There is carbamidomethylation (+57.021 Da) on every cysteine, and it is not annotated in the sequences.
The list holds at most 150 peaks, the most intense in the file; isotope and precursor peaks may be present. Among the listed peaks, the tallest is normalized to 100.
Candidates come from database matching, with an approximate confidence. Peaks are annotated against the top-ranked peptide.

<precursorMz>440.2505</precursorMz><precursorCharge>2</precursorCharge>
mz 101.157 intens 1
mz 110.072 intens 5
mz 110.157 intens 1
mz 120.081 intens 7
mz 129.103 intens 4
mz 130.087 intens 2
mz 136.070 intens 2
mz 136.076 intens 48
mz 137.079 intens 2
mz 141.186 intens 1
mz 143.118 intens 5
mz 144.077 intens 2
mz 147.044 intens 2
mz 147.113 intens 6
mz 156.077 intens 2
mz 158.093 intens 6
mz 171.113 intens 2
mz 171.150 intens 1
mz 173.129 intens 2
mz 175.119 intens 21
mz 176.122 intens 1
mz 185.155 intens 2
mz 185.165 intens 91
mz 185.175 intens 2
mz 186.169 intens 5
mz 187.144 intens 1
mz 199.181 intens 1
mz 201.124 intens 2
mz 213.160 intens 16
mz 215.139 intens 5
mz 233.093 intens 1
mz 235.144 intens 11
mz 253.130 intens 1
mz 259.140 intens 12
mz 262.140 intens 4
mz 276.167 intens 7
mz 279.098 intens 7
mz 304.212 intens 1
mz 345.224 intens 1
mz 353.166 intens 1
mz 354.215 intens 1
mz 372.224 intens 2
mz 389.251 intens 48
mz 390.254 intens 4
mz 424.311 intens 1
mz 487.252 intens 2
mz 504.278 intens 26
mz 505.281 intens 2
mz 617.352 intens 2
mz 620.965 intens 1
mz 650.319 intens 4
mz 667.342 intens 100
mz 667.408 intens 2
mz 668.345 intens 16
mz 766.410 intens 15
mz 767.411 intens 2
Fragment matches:
175.119  y1
276.167  y2
389.251  y3
504.278  y4
667.342  y5
766.410  y6
213.160  b2
158.093  y1-17
259.140  y2-17
372.224  y3-17
487.252  y4-17
650.319  y5-17
185.165  a2
187.144  int IT-28
215.139  int IT
279.098  int YD
136.076  Y immonium
137.079  Y immonium 13C
176.122  y1 13C
186.169  a2 13C
390.254  y3 13C
505.281  y4 13C
668.345  y5 13C
767.411  y6 13C
Sequence: LVYDITR - firm, 99%
Modified residues: none
Chemical formula: C40H66N10O12
Theoretical neutral mass: 878.4862 Da
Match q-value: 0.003
Order taken from the database: none

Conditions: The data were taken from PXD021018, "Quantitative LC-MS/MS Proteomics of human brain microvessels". The sample originates from Homo sapiens. Recorded for this sample: material: brain microvessels; extract: tryptic peptides (FASP). Digestion enzyme: trypsin. Spectra were recorded on Q Exactive HF using HCD fragmentation.